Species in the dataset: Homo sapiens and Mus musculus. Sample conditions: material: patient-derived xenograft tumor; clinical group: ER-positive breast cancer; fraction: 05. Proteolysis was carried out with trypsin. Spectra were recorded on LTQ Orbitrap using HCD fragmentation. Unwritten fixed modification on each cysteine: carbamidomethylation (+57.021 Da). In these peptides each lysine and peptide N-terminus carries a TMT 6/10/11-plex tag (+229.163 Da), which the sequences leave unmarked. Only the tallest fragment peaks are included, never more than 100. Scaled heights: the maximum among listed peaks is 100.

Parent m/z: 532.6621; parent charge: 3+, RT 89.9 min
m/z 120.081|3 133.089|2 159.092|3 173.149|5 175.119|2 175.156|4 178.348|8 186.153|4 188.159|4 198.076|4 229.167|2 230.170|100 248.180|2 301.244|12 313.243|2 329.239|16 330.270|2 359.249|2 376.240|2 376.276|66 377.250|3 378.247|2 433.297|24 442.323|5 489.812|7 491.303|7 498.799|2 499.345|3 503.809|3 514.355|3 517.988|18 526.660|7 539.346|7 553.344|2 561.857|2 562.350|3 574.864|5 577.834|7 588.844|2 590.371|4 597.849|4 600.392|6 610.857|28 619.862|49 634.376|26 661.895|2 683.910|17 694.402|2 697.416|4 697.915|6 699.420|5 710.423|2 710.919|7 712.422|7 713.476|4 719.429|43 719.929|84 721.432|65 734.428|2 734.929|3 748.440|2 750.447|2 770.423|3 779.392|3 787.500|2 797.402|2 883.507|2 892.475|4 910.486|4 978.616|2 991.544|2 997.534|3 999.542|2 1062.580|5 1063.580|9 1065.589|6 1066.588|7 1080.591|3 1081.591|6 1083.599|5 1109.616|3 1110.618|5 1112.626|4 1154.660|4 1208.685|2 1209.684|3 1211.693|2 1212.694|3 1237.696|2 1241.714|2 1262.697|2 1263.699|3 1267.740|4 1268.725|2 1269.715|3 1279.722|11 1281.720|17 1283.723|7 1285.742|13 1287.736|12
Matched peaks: no ion series assigned
Assignment: not identified
Precursor neutral mass: 1594.964 Da